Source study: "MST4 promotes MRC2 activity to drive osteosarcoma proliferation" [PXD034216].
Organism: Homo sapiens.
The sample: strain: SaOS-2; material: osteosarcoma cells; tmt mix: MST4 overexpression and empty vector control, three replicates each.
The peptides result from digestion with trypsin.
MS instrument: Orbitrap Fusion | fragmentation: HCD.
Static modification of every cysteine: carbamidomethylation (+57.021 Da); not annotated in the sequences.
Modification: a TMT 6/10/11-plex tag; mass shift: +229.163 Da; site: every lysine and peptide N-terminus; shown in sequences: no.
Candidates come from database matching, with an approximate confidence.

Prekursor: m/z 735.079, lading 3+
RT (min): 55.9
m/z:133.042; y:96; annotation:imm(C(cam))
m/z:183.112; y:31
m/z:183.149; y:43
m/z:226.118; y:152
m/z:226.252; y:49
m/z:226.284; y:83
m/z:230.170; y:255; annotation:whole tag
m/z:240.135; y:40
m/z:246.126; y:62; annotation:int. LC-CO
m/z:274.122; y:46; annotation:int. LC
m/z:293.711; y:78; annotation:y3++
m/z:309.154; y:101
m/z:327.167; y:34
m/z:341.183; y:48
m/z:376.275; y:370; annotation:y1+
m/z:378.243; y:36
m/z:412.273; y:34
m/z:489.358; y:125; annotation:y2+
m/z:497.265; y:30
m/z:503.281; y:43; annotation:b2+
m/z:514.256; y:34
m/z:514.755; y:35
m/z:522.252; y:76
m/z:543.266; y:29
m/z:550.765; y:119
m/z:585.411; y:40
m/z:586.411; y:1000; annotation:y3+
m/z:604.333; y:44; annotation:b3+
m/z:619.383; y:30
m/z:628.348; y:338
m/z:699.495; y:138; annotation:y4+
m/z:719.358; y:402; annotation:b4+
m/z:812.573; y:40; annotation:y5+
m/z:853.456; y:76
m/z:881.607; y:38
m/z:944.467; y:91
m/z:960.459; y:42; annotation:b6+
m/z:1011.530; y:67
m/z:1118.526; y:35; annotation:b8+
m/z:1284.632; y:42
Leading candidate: CITDP[+15.9949]QTGLCLLPLK (70%); alternatively other (30%)
Neutral mass: 2202.215 Da